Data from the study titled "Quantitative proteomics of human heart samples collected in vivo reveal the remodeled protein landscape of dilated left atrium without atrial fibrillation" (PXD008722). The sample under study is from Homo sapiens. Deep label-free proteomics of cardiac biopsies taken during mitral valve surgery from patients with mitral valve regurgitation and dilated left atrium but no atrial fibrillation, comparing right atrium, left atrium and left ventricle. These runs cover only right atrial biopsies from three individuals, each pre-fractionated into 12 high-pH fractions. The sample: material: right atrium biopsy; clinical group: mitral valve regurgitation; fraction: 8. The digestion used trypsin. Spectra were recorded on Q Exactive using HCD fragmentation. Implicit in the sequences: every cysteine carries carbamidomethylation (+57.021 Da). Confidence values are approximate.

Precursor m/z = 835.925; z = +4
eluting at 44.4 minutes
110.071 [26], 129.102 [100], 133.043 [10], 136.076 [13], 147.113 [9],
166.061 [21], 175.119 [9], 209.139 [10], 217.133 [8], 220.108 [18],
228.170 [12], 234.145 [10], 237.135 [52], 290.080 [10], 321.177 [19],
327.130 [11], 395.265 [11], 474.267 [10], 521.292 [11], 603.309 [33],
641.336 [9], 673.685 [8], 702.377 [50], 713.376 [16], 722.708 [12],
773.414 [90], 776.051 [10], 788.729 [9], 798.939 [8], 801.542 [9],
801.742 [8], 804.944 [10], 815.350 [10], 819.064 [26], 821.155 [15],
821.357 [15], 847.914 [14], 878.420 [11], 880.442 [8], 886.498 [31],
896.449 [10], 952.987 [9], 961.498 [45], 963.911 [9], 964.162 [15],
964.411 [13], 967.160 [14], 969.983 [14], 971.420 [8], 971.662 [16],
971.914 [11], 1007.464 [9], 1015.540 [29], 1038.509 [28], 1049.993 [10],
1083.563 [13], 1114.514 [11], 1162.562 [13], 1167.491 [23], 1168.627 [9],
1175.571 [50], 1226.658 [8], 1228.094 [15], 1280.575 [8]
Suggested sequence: VKPDRTGVVTDGVKHSMNPFCEIAVEEAVR
Probability: 0.90
Could also be: none in contention
PTMs: only the fixed ones | Molecular formula: C143H234N42O46S2 | Theoretical neutral mass: 3339.6704 Da | Explained intensity: 47% | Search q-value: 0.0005 | Protein: Electron transfer flavoprotein subunit beta (ETFB, P38117) | Neutral mass: 3339.671 Da
Ion assignments:
  110.071 immonium H
  133.043 immonium C(cam)
  175.119 y1
  228.170 b2
  290.080 int(CE)
  474.267 y4
  603.309 y5
  641.336 b18^3+
  673.685 b19^3+
  702.377 y6
  722.708 b20^3+
  773.414 y7
  776.051 b21^3+
  819.064 b22^3+
  880.442 b24^3+
  886.498 y8
  952.987 b18-NH3^2+
  961.498 b18^2+
  1015.540 y9
  1038.509 y28^3+
  1083.563 b20^2+
  1168.627 b11
  1175.571 y10
  1228.094 b22^2+